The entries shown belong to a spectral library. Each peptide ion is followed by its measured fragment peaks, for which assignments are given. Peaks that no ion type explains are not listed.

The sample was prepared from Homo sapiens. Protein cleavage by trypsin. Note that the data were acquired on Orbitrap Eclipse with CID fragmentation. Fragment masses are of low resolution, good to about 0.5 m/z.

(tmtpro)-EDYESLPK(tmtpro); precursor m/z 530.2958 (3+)
274.76 33 = y2 2+
451.33 22 = y1
452.30 5 = y1 iso1
464.79 7 = b5 2+
521.14 26 = y6 2+ or b6 2+
548.38 100 = y2
560.92 10 = b7-H2O 2+
910.40 10 = b5-H2O
911.39 3 = b5-H2O iso1
928.39 10 = b5
1041.50 13 = b6
1042.57 4 = b6 iso1
Match confidence: 98%

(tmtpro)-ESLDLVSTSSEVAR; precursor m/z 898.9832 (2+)
434.29 29 = b1
634.36 10 = b3
648.35 10 = y6
749.41 98 = y7 or b4
836.41 42 = y8
862.50 29 = b5
863.53 9 = b5 iso1
889.96 19 = p-H2O 2+
935.47 19 = y9
961.56 48 = b6
962.57 8 = b6 iso1
1048.53 100 = y10
1049.51 24 = y10 iso1
1163.59 22 = y11
1276.60 13 = y12
1363.67 47 = y13
1364.71 12 = y13 iso1
1452.73 9 = b11
1622.83 12 = b13
Match confidence: 99%

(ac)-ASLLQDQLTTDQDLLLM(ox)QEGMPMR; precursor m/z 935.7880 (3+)
403.24 53 = y3
427.25 19 = b4
591.28 13 = y5
725.39 14 = y12 2+
849.54 16 = b15 2+
897.45 21 = y15 2+
906.15 13 = b16 2+
911.60 29 = b8
912.60 17 = b8 iso1
995.45 18 = y8
996.50 12 = y8 iso1
1004.65 12 = y17 2+
1068.74 16 = y18 2+
1108.62 20 = y9
1126.24 44 = y19 2+
1136.79 32 = b20 2+
1190.38 100 = y20 2+
1193.27 14 = b21-H2O 2+
1202.37 47 = b21 2+
1246.88 30 = y21 2+
1316.41 16 = b23 2+
Match confidence: 90%
Alternatives: (ac)-ASLLQDQLTTDQDLLLMQEGM(ox)PMR, 10%

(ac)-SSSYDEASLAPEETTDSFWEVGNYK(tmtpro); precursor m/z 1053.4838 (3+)
451.35 3 = y1
614.37 2 = y2
711.24 3 = b6
728.43 2 = y3
764.27 2 = b7-H2O
782.30 10 = b7
783.31 3 = b7 iso1
785.45 13 = y4
786.46 3 = y4 iso1
851.34 8 = b8-H2O
852.39 3 = b8-H2O iso1
869.33 4 = b8
884.53 5 = y5
964.36 36 = b9-H2O
965.40 12 = b9-H2O iso1
982.45 4 = b9
983.37 2 = b9 iso1
1013.60 5 = y6
1035.45 4 = b10-H2O
1036.32 2 = b10-H2O iso1
1089.26 100 = y16 2+
1145.79 7 = y17 2+
1189.24 11 = y18 2+
1199.63 5 = y7
1200.70 2 = y7 iso1
1224.83 5 = y19 2+
1433.75 3 = y9
Match confidence: 99%